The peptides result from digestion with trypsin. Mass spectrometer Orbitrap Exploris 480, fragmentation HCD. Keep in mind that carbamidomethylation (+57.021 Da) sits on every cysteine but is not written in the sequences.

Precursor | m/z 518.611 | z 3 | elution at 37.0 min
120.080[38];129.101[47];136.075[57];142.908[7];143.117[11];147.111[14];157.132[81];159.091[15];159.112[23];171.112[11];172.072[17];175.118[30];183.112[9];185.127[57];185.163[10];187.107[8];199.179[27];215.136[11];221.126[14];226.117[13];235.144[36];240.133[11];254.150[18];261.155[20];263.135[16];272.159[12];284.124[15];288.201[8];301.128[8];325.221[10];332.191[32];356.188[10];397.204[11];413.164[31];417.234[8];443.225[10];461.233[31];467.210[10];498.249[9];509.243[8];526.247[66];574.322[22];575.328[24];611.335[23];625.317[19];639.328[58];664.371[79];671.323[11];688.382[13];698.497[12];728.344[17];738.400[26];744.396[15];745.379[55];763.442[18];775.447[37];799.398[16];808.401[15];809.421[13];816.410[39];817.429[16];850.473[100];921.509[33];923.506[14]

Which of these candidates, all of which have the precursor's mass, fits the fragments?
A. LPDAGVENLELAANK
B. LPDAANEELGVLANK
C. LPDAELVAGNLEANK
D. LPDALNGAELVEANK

The answer is C.

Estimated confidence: 0.99
Marked peaks: y1+ (147.111) | y2+ (261.155) | y3+ (332.191) | y4+ (461.233) | y5+ (574.322) | y7+ (745.379) | y8+ (816.410) | b4+ (397.204) | b5+ (526.247) | b6+ (639.328) | b7+ (738.400) | b8+ (809.421) | y1-H2O+ (129.101) | y4-H2O+ (443.225) | y6-NH3+ (671.323) | y7-NH3+ (728.344) | y8-NH3+ (799.398) | a5+ (498.249) | a6+ (611.335) | int(PDA) (284.124) | int(AGNL) (356.188) | int(PDAE) (413.164) | int(PDAELV) (625.317)